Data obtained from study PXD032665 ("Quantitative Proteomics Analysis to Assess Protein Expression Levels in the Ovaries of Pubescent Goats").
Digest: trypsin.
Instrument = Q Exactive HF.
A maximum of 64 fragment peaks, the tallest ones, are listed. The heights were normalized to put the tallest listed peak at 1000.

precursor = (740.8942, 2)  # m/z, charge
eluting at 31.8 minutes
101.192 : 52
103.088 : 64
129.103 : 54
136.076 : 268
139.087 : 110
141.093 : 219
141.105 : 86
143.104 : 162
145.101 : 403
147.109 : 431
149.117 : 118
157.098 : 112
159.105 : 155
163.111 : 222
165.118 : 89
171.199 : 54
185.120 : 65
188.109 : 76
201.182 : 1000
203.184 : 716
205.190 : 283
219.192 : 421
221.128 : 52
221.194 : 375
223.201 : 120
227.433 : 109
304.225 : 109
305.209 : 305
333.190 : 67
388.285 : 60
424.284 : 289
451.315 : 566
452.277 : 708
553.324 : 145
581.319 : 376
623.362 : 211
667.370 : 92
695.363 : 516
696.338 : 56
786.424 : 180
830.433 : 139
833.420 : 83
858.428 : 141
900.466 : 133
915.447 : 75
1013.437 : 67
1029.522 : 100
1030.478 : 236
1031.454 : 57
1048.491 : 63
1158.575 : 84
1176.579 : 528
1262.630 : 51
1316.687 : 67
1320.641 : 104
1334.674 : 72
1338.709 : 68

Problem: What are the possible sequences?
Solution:
1. [iTRAQ8plex]-FENYGDK[iTRAQ8plex] | confident

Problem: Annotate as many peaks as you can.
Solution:
  136.076 Imm-Y
  305.209 tag ion
  424.284 a1+
  451.315 y1+
  452.277 b1+
  553.324 a2+
  581.319 b2+
  623.362 y3+
  667.370 a3+
  695.363 b3+
  786.424 y4+
  830.433 a4+
  858.428 b4+
  900.466 y5+
  915.447 b5+
  1013.437 b6-NH3+
  1030.478 b6+

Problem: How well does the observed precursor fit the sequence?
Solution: The m/z should be 740.8982 in theory, so the error is -5.4 ppm.

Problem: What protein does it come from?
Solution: Heteroous nuclear ribonucleoprotein U like 1 (HNRNPUL1, A0A452EQB5), residues 294 to 300.